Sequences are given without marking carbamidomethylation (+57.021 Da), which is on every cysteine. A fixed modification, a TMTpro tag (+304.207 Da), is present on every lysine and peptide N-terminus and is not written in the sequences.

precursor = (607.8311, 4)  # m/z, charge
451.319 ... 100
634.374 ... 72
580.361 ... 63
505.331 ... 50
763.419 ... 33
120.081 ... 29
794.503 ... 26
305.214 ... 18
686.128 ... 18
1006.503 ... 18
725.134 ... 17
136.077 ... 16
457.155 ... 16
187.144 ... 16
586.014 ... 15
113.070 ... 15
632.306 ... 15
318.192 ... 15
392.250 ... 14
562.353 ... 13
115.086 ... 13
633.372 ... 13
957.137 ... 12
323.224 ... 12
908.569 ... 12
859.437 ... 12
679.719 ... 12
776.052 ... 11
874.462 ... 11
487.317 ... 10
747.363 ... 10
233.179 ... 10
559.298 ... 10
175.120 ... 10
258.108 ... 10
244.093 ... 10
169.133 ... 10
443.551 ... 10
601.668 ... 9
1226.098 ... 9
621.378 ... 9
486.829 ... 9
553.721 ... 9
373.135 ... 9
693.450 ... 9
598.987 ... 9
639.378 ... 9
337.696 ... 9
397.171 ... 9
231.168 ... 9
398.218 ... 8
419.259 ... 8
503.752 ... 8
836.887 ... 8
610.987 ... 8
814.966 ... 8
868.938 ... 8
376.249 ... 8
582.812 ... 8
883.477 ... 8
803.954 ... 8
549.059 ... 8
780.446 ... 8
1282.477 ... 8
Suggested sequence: SLEEQDQETLR(cit)TLEK (90%)
Mods: citrullination on R11
Elemental formula: C91[13C]14H176N22[15N]4O38
Explained intensity: 48%
Bonds covered: 9 of 14
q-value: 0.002
Protein's organism: Homo sapiens
Observed mass: 2427.295 Da
Explained peaks: {"451.32": "y1+", "580.36": "y2+", "693.45": "y3+", "794.50": "y4+", "598.99": "y12+++", "392.25": "b1+", "505.33": "b2+", "634.37": "b3+", "763.42": "b4+", "1006.50": "b6+", "562.35": "y2-H2O+", "639.38": "y8-NH3++", "487.32": "b2-H2O+", "859.44": "b12-H2O++", "244.09": "int(QD)", "258.11": "int(EQ)", "373.14": "int(EQD)", "305.21": "intact tag"}

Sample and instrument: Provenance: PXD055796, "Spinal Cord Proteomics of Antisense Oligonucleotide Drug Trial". Taxon: Homo sapiens. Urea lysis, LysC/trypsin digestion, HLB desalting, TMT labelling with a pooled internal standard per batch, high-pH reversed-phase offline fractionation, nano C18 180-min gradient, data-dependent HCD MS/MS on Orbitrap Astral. The sample: run type: fraction series; material: spinal cord tissue; extract: high-pH reversed-phase peptide fraction; fraction: 43. Digested with trypsin. Setup: Orbitrap Astral, HCD.